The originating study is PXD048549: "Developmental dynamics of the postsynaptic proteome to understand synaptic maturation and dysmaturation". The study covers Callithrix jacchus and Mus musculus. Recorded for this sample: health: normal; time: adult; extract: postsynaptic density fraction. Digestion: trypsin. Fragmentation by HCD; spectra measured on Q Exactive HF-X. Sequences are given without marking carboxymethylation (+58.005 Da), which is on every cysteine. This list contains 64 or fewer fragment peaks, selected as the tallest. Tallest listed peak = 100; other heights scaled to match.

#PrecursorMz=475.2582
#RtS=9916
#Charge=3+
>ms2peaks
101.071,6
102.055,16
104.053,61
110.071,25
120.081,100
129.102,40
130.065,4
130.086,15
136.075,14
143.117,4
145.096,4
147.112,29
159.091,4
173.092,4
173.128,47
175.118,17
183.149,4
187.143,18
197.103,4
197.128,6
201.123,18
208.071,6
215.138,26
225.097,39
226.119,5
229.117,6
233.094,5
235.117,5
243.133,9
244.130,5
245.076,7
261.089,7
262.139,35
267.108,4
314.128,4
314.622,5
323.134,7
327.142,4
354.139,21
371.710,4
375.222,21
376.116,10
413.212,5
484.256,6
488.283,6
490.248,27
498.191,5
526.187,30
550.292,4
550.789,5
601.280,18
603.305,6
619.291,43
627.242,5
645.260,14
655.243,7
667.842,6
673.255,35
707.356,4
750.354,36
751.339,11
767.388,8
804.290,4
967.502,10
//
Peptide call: LETLSLNNNHLR
ID confidence: 90%
Calculated monoisotopic mass: 1422.7579 Da | Error: -3.6 ppm | Bond coverage: 4 of 11 | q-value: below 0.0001
Marked peaks: 215.138 a2+, 110.071 imm. H, 175.118 y1+, 102.055 imm. E, 967.502 y8+, 243.133 b2+, 767.388 y6+, 484.256 y8++